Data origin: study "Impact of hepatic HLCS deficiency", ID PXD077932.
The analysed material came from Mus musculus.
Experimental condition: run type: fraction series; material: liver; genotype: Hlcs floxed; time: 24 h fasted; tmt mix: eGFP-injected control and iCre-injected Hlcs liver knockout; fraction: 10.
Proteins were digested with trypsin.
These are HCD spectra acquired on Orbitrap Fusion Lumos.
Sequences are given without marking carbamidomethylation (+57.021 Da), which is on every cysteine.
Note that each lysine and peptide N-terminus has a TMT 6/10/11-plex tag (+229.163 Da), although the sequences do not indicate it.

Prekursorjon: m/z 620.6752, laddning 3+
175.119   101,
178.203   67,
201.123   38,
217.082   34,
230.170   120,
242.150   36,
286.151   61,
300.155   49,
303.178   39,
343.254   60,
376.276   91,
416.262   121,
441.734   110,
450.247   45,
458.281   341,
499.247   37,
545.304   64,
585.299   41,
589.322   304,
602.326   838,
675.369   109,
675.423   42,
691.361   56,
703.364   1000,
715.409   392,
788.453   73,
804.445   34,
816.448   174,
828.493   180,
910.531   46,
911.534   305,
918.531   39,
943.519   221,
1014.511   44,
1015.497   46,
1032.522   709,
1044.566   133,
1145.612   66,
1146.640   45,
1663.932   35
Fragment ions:
- 175.12: y1 +R
- 303.18: y2 +Q
- 416.26: y3 +L
- 545.30: y4 +E
- 602.33: y5 +G
- 715.41: y6 +L
- 828.49: y7 +L
- 943.52: y8 +D
- 1044.57: y9 +T
- 343.25: b1 +I
- 458.28: b2 +D
- 589.32: b3 +M
- 703.36: b4 +N
- 816.45: b5 +L
- 1032.52: b7 +TD
- 1145.61: b8 +L
- 286.15: y2-NH3
- 585.30: y5-NH3
- 1014.51: b7-H2O
- 1015.50: b7-NH3
- 675.37: a4
- 788.45: a5
- 217.08: int. TD
- 242.15: int. LQ
- 300.16: int. LGE
- 230.17: intact tag
Likeliest peptide: IDMNLTDLLGELQR
Estimated confidence: 0.99
Precursor error: +0.7 ppm; Intensity explained: 84%; Bond coverage: 13 of 13; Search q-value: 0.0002; Observed mass: 1859.004 Da; Residues the ladder does not order: none